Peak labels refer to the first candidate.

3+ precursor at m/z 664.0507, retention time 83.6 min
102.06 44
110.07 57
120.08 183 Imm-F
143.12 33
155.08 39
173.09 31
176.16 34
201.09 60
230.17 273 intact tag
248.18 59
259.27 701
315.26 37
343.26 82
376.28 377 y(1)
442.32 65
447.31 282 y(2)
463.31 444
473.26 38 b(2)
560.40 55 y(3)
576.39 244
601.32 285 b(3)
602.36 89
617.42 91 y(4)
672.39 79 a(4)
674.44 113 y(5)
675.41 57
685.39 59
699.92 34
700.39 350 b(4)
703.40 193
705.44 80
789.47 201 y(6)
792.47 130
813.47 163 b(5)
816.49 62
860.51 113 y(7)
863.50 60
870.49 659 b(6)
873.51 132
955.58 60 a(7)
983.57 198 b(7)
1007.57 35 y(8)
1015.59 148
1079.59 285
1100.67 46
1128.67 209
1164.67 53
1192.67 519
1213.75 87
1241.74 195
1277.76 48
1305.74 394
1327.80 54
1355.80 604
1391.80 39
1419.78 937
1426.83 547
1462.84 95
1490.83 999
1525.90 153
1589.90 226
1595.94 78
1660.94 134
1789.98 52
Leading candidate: (+229.16)-DQQVLGLFADGGLAK(+229.16) (0.99)
Elemental formula: C84[13C]8H150N20[15N]2O26; Calculated mass: 1989.1301 Da; Precursor error: +0.1 ppm; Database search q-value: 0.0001; Protein match: Alkaline phosphatase 4 (phoA, P19406); Position in protein: 234-248

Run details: Taxon: Bacillus subtilis PY79. Conditions of this sample: strain: PY79; material: mature spores; extract: high pH reversed-phase peptide fraction; fraction: 5. The enzyme used for digestion was trypsin. Measured on Orbitrap Fusion.